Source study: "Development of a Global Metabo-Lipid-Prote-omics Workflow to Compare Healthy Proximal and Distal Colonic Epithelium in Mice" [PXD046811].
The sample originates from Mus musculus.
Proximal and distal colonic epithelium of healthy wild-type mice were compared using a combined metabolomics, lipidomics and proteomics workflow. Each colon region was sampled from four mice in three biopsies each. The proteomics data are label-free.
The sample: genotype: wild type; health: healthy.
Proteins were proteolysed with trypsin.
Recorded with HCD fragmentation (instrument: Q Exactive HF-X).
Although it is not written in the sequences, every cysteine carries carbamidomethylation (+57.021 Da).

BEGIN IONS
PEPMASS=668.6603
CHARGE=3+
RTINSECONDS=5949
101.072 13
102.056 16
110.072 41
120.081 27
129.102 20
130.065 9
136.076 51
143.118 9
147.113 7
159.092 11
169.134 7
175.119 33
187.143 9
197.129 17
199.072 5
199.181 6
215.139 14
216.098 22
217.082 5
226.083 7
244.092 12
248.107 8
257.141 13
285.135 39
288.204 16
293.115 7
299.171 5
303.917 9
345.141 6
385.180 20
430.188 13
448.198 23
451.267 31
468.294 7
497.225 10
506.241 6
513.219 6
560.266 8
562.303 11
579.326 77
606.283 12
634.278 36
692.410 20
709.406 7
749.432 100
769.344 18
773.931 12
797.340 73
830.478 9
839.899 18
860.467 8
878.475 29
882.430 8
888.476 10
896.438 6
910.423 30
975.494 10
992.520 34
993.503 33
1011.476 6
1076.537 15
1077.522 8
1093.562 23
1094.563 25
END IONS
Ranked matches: {"HFYWYLTN[+0.9840]EGIQYLR": "85%", "HFYWYLTNEGIQYLR with an M+1 precursor": "15%"}
Modifications: deamidation on N8
Bond coverage: 13 of 14
Precursor neutral mass: 2002.959 Da
Order not shown by the fragments: H1-F2
Ion assignments for the first candidate:
175.119 y1
288.204 y2
451.267 y3
579.326 y4
692.410 y5
749.432 y6
878.475 y7
993.503 y8
285.135 b2
448.198 b3
634.278 b4
797.340 b5
910.423 b6
1011.476 b7
506.241 b7^2+
562.303 y4-NH3
860.467 y7-H2O
975.494 y8-H2O
1076.537 y9-H2O
1077.522 y9-NH3
430.188 b3-H2O
257.141 a2
606.283 a4
769.344 a5
882.430 a6
187.143 internal LT-CO
197.129 internal LT-H2O
199.072 internal TN[+0.9840]-H2O
215.139 internal LT
217.082 internal TN[+0.9840]
299.171 internal GIQ
101.072 imm(Q)
102.056 imm(E)
110.072 imm(H)
120.081 imm(F)
136.076 imm(Y)
159.092 imm(W)